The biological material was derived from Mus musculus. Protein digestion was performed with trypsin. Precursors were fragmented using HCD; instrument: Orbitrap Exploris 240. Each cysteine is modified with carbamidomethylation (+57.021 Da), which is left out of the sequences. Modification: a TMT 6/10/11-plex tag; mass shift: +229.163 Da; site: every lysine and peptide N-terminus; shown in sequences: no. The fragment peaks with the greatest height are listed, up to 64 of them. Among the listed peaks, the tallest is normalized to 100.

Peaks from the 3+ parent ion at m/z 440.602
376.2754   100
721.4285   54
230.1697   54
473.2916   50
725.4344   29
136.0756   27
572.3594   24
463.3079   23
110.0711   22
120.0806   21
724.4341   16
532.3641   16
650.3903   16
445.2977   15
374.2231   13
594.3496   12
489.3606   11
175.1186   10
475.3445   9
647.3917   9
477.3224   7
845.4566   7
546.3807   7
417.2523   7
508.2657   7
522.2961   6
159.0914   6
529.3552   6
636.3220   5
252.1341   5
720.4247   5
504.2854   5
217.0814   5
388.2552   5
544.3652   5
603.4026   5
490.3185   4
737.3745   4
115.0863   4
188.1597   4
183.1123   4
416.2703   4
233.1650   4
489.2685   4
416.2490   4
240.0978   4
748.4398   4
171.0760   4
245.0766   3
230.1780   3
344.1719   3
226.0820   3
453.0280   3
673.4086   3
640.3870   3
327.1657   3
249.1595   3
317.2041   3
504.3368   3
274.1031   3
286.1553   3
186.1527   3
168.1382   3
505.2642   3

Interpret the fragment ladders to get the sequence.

Precursor: m/z 440.602; charge: 3+; neutral mass: 1318.784 Da.

y ladder (C-terminus first), start = water + proton (19.018):
y1 376.2754: +357.2576 = K(+229.16)
y2 475.3445: +99.0691 = V
y3 532.3641: +57.0196 = G
y4 647.3917: +115.0276 = D
y5 748.4398: +101.0481 = T
Final y -> MH+: 571.35 = tentatively R + W, after taking off the terminal +229.16, order unknown

b ladder as read from the N-terminus, with a proton (1.007) as the base:
b1 317.2041: +316.1968 = S with the terminal +229.16
b2 374.2231: +57.0190 = G
b3 473.2916: +99.0685 = V
b4 572.3594: +99.0678 = V
b5 673.4086: +101.0492 = T
b7 845.4566: +172.0480 = tentatively D + G, order unknown
(MH+ - H2O) less the final b ion: 456.32 = tentatively K(+229.16) + V, order unknown

Match: SGVVTDGVK, calculated mass 1318.786 Da.

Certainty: near certain, 99%
Matched peaks: 230.17 -> intact tag, 274.10 -> internal TDG, 317.20 -> b_1, 374.22 -> b_2, 376.28 -> y_1, 445.30 -> a_3, 473.29 -> b_3, 475.34 -> y_2, 532.36 -> y_3, 544.37 -> a_4, 572.36 -> b_4, 647.39 -> y_4, 673.41 -> b_5, 748.44 -> y_5, 845.46 -> b_7